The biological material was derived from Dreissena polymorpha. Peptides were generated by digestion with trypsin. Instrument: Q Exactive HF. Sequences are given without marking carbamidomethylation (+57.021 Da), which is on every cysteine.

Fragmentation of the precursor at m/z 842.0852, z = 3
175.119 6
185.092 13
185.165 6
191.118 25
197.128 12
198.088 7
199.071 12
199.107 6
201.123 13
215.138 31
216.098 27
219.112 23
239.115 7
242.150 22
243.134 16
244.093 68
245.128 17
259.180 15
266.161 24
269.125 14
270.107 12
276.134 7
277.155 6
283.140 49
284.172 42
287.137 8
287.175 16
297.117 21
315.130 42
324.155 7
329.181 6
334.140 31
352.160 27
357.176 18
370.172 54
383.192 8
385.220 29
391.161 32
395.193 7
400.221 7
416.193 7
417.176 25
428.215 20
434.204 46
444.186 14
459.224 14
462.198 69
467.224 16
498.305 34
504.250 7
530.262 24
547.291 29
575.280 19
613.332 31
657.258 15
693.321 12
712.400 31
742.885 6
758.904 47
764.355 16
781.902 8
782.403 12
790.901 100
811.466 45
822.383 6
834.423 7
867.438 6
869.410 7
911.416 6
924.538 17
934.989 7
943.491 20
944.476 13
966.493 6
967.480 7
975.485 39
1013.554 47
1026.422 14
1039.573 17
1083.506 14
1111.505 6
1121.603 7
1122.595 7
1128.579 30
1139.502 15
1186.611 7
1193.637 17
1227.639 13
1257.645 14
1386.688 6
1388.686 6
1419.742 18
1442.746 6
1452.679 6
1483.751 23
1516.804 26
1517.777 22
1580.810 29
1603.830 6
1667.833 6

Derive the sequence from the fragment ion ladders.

Precursor m/z = 842.0852, charge = 3+, neutral mass = 2523.234 Da.

y ladder as read from the C-terminus, with water plus a proton (19.018) as the base:
y2 284.172: +265.154 = a gap consistent with H + K
y3 385.220: +101.048 = T
y4 498.305: +113.085 = L/I
y5 613.332: +115.027 = D
y6 712.400: +99.068 = V
y7 811.466: +99.066 = V
y8 924.538: +113.072 = L/I
y9 1039.573: +115.035 = D
y10 1186.611: +147.038 = M(+15.99)
y11 1257.645: +71.034 = A
y12 1386.688: +129.043 = E
y13 1483.751: +97.063 = P
y14 1580.810: +97.059 = P
y15 1667.833: +87.023 = S
MH+ - last y ion: 856.41 = a gap, left open

b fragments, read from the N-terminus, starting with one proton (1.007):
b2 219.112: +218.105 = a gap consistent with A + F
b3 334.140: +115.028 = D
b4 391.161: +57.021 = G
b5 462.198: +71.037 = A
b6 575.280: +113.082 = L/I

From b 575.280, y 1667.833 and the neutral mass: 282.14 = a gap, left open

Putting the steps together: <218.105>DGAL<282.14>SPPEAM(+15.99)DLVVDLT<265.154>. This is not a full sequence. L stands for leucine or isoleucine, which have the same mass.

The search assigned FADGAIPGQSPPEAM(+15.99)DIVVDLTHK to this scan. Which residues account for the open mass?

FA accounts for the 218.105 gap (calc. 218.106).
PGQ accounts for the 282.14 gap (calc. 282.133).
HK accounts for the 265.154 gap (calc. 265.154).
Whole peptide: calculated 2523.232 Da, measured 2523.234.

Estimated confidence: 99%
Ion assignments:
191.118  a2
219.112  b2
242.150  internal-GAI
244.093  internal-ADG
266.161  y2-H2O
283.140  internal-PGQ
284.172  y2
315.130  internal-ADGA
324.155  internal-PPE
334.140  b3
357.176  internal-DGAI
370.172  internal-PGQS
385.220  y3
391.161  b4
395.193  internal-PPEA
434.204  a5
444.186  b5-H2O
462.198  b5
467.224  internal-DLTH
498.305  y4
547.291  a6
575.280  b6
613.332  y5
657.258  internal-PPEAM(+15.99)D
712.400  y6
758.904  y14-CH4SO 2+
781.902  y14-H2O 2+
782.403  y14-NH3 2+
790.901  y14 2+
811.466  y7
834.423  y15 2+
924.538  y8
943.491  y18-CH4SO 2+
966.493  y18-H2O 2+
975.485  y18 2+
1039.573  y9
1186.611  y10
1257.645  y11
1386.688  y12
1419.742  y13-CH4SO
1483.751  y13
1516.804  y14-CH4SO
1580.810  y14
1603.830  y15-CH4SO
1667.833  y15